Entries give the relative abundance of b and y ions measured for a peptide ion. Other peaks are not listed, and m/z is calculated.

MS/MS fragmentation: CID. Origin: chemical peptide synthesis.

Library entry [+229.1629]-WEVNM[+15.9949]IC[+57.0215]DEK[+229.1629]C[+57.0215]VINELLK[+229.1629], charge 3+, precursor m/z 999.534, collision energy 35
[376.276, 40%](y1) [545.292, 40%](b2) [602.444, 20%](y3) [787.989, 20%](y9++) [845.529, 40%](y5)
[852.510, 100%](y10++) [890.444, 20%](b10++) [958.613, 40%](y6) [1076.536, 40%](b13++) [1198.078, 40%](b15++)
[1217.713, 20%](y8) [1226.654, 20%](y16++) [1254.620, 20%](b16++) [1291.176, 20%](y17++) [1293.581, 40%](b8)
[1311.162, 20%](b17++) [1422.623, 20%](b9)

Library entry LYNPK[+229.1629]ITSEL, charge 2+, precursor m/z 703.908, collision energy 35
[261.145, 3%](y2) [277.155, 11%](b2) [348.177, 8%](y3) [391.198, 19%](b3) [423.258, 2%](b5++)
[449.224, 16%](y4) [460.287, 2%](y6++) [479.800, 5%](b6++) [488.250, 3%](b4) [508.813, 43%](y7++)
[530.324, 14%](b7++) [562.308, 11%](y5) [565.835, 72%](y8++) [573.840, 15%](b8++) [638.361, 64%](b9++)
[647.366, 25%](y9++) [845.508, 21%](b5) [919.566, 4%](y6) [958.592, 48%](b6) [1016.619, 100%](y7)
[1059.640, 28%](b7) [1130.662, 27%](y8) [1146.672, 11%](b8)

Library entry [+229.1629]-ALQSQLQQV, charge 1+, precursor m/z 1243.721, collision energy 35
[414.291, 7%](b2) [542.350, 21%](b3) [629.382, 12%](b4) [757.441, 49%](b5) [830.437, 2%](y7)
[870.525, 53%](b6) [943.521, 4%](y8) [998.583, 81%](b7) [1126.642, 100%](b8)

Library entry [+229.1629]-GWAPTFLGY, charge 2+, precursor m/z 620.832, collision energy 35
[182.081, 9%](y1) [239.103, 30%](y2) [352.187, 26%](y3) [473.271, 13%](b2) [499.255, 13%](y4)
[544.308, 57%](b3) [697.356, 48%](y6) [742.409, 22%](b5) [768.393, 9%](y7) [889.477, 100%](b6)
[1002.561, 83%](b7) [1059.583, 39%](b8)

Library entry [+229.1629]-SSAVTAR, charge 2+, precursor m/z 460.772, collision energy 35
[175.119, 51%](y1) [246.156, 100%](y2) [259.158, 3%](y5++) [302.674, 3%](y6++) [317.202, 7%](b1)
[347.204, 11%](y3) [404.234, 15%](b2) [446.272, 45%](y4) [475.271, 22%](b3) [517.309, 12%](y5)
[574.340, 43%](b4) [604.341, 18%](y6) [675.387, 69%](b5) [746.425, 34%](b6)

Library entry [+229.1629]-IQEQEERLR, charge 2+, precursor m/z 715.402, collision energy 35
[288.203, 14%](y2) [343.254, 14%](b1) [444.304, 100%](y3) [471.313, 11%](b2) [544.278, 7%](y8++)
[571.804, 30%](b7++) [573.347, 39%](y4) [600.355, 48%](b3) [628.346, 20%](b8++) [702.389, 5%](y5)
[728.414, 7%](b4) [830.448, 25%](y6) [857.457, 52%](b5) [959.490, 7%](y7) [986.499, 77%](b6)
[1087.549, 9%](y8) [1142.600, 9%](b7) [1255.684, 23%](b8)